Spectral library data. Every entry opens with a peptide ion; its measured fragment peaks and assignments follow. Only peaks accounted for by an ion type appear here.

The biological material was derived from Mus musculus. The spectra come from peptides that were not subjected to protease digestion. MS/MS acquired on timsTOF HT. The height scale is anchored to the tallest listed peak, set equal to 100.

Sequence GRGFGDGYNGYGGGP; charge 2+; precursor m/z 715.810
287.134	31	y4
418.219	29	b4
507.224	33	y6
572.735	27	b11^2+
590.266	35	b6
601.252	22	b12^2+
620.757	22	b13-H2O^2+
649.760	40	b14-NH3^2+
706.807	36	p-H2O^2+
707.298	41	p-NH3^2+
810.348	39	b8
924.394	78	b9
1144.479	100	b11
1201.499	27	b12
1315.539	23	b14
Probability: 99%